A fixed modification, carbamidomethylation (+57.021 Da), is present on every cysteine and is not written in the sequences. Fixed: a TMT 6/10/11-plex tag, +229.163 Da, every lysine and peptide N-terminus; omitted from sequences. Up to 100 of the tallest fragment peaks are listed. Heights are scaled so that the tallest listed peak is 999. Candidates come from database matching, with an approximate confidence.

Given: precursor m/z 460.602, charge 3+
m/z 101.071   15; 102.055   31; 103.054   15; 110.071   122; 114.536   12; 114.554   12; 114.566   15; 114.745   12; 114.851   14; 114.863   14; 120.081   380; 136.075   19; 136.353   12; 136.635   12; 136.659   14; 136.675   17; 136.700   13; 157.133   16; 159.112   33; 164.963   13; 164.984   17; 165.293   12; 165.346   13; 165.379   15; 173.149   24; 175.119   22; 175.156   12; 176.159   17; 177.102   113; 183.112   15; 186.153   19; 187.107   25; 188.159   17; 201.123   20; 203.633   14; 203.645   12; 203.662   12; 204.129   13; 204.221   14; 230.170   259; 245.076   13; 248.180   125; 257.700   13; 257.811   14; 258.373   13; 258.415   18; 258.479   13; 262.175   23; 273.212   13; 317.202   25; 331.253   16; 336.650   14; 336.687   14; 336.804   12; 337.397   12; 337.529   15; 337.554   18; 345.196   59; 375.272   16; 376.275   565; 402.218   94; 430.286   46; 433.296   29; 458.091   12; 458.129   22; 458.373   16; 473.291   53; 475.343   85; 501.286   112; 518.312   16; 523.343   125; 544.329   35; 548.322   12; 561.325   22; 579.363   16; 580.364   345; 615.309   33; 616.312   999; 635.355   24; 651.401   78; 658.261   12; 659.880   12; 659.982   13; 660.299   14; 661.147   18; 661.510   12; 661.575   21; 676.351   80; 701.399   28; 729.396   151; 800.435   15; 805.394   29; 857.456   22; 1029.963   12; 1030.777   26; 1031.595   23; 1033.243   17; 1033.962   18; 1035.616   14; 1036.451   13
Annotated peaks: 616.31 (b4), 376.28 (y1), 120.08 (Imm-F), 580.36 (y3), 230.17 (whole tag), 729.40 (b5), 523.34 (y2), 501.29 (b3), 402.22 (b2), 651.40 (y4), 345.20 (b1), 473.29 (a3), 701.40 (a5), 317.20 (a1), 262.18 (y2++), 857.46 (b7), 800.44 (b6)
Potential peptides:
  DGVDLAGFK | confident
Modified residues: only the fixed ones | Chemical formula: C57[13C]8H104N12[15N]2O18 | Backbone bonds with an ion: 8 of 8 | Source protein: Collagen alpha-1(XIV) chain (Col14a1, Q80X19) | Location: 1224-1232 | Organism: Mus musculus | Neutral mass: 1378.784 Da | Residues the ladder does not order: none

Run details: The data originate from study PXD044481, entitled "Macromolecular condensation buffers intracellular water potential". The origin of the sample is Mus musculus. Sample details: material: primary lung fibroblasts; tmt channels: control, hypoosmotic, hyperosmotic, low temperature, high temperature (duplicates) mixed in one run. The digest was prepared with trypsin. Data were collected with HCD fragmentation on Q Exactive.